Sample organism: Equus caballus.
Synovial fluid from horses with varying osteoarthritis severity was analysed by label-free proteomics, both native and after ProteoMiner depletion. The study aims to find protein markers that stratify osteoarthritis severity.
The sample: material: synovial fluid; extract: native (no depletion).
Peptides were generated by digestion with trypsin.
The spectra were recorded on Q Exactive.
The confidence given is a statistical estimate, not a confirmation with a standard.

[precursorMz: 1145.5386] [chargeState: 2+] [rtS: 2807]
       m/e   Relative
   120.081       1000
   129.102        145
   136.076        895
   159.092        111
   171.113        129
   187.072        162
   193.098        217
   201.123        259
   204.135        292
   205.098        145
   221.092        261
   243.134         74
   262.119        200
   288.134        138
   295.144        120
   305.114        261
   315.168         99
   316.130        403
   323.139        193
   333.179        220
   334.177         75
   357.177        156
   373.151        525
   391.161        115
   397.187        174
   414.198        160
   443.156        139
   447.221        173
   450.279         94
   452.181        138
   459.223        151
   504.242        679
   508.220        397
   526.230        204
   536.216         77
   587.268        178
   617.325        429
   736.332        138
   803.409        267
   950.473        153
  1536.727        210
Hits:
* EGFGYLSPTGTTEFWLGNE(cam)K (confidence 0.25)
* EGFGYLSPTGTTEFWLGNEK(cam) (confidence 0.15)
* anything else (confidence 0.60)
The fragments leave the site open.
Precursor neutral mass: 2289.063 Da
Identified fragments (best match):
- 333.179: y2
- 447.221: y3
- 504.242: y4
- 617.325: y5
- 803.409: y6
- 950.473: y7
- 1536.727: y13
- 187.072: b2
- 391.161: b4
- 129.102: y1-18
- 315.168: y2-18
- 316.130: b3-18
- 373.151: b4-18
- 536.216: b5-18
- 736.332: b7-18
- 171.113: internal LG
- 193.098: internal GY-28
- 201.123: internal LS
- 205.098: internal GF
- 221.092: internal GY
- 262.119: internal GFG
- 334.177: internal GYL
- 357.177: internal PTGT
- 587.268: internal PTGTTE
- 120.081: F immonium
- 136.076: Y immonium
- 159.092: W immonium